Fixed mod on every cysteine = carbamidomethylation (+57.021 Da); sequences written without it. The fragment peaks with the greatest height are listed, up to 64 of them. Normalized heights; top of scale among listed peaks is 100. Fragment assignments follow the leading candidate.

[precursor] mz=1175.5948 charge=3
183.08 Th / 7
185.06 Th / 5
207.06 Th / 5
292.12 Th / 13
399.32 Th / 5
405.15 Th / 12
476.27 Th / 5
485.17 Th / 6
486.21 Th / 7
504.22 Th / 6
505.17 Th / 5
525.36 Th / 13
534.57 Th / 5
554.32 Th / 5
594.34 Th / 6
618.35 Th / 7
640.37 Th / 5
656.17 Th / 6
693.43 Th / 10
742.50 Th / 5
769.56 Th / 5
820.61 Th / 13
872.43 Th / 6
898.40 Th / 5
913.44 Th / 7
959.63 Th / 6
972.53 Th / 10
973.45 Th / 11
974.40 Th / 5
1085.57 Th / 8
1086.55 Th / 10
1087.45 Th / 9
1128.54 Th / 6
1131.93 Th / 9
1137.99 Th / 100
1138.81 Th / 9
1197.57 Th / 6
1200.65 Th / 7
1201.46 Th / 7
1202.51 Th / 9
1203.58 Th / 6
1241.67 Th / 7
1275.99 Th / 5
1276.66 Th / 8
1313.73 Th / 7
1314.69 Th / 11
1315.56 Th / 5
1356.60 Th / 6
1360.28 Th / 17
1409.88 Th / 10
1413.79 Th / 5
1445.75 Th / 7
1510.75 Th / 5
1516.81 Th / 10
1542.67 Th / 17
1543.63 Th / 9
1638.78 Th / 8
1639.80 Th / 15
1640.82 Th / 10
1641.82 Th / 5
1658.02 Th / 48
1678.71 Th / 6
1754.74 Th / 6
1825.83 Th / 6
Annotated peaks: a2 at 183.08; y1 at 185.06; b4-NH3 at 405.15; b5-NH3 at 476.27; y5 at 525.36; b6 at 594.34; y6 at 640.37; y7 at 769.56; y8 at 898.40; y16²⁺ at 913.44; y10 at 1128.54; y30³⁺ at 1137.99; y11 at 1241.67; y12 at 1356.60; y23²⁺ at 1360.28; y24²⁺ at 1409.88; y26²⁺ at 1516.81; y14 at 1542.67; y14 M+1 at 1543.63; y29²⁺ at 1658.02; y15 at 1678.71; y16 at 1825.83
Peptide: IPPNATLVFEVELFEFK[+8.0142]GEDLTEEEDGGIIR[+10.0083]
How sure: 99%
Modified residues: a heavy SILAC label on K17 and a heavy SILAC label on R31; Calculated monoisotopic mass: 3523.7729 Da; Mass error: -2.9 ppm; Intensity explained: 50%; Bond coverage: 17 of 30; Source protein: Peptidyl-prolyl cis-trans isomerase FKBP4 (FKBP4, Q02790); Residues: 122-152; Organism: Homo sapiens; Measured neutral mass: 3523.763 Da; Order not fixed by the main ion series: P3-A5, F9-E15, G18-E19, T22-E23, G27-I30

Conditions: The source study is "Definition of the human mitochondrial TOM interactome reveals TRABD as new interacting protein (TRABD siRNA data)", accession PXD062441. Species sampled: Homo sapiens. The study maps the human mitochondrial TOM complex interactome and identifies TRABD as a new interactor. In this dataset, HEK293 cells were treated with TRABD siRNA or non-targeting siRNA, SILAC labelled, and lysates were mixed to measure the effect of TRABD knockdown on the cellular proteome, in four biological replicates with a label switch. Sample details: strain: HEK293 Flp-In T-REx; material: whole cell lysate; medium: SILAC DMEM high glucose with 10% dialyzed FBS; time: 72 h after siRNA transfection; silac mix: TRABD siRNA versus non-targeting siRNA. Protein digestion was performed with trypsin. Measured on Orbitrap Ascend (HCD). Expect fragment mass errors of up to 0.5 m/z.